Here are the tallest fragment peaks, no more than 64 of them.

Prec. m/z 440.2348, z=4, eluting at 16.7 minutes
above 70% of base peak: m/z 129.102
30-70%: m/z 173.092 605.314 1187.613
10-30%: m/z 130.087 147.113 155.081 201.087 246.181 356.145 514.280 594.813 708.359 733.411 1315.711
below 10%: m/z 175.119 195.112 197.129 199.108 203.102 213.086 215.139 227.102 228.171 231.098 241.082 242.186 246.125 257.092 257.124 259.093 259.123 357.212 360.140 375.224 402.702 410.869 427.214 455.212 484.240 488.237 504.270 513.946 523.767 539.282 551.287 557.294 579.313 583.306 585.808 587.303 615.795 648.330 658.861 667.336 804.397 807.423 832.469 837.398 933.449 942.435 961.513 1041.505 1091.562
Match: AEEIKPEEVKTEEVK
How sure: 99%
Competing matches: none close
Mods: none | Elemental formula: C76H128N18O29 | Monoisotopic mass: 1756.9095 Da | Error: +0.4 ppm | Backbone bonds with an ion: 10 of 14 | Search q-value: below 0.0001 | Order not shown by the fragments: A1-E2, E3-I4, P6-E7, E8-V9
Marked peaks: 129.102 (y(1)-H2O); 130.087 (y(1)-NH3); 147.113 (y(1)); 173.092 (a(2)); 199.108 (internal PE-CO); 201.087 (b(2)); 203.102 (internal TE-CO); 213.086 (internal TE-H2O); 227.102 (internal PE); 228.171 (y(2)-H2O); 231.098 (internal TE); 241.082 (internal EE-H2O); 242.186 (internal IK); 246.181 (y(2)); 259.093 (internal EE); 356.145 (internal PEE); 357.212 (y(3)-H2O); 360.140 (internal TEE); 375.224 (y(3)); 455.212 (b(8)-NH3²⁺); 484.240 (internal KPEE); 488.237 (internal KTEE); 504.270 (y(4)); 583.306 (internal PEEVK); 587.303 (y(5)-H2O); 605.314 (y(5)); 733.411 (y(6)); 961.513 (y(8)); 1187.613 (y(10)); 1315.711 (y(11))

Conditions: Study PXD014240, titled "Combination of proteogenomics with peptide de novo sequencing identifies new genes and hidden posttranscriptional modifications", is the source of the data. Species sampled: Sordaria macrospora. Experimental condition: strain: R19027 (wild type); genotype: wild type; genome: PRJNA391581; material: mycelium; time: 7 days; medium: BMM liquid medium; method: trypsin digestion, pH 8. Digest: trypsin.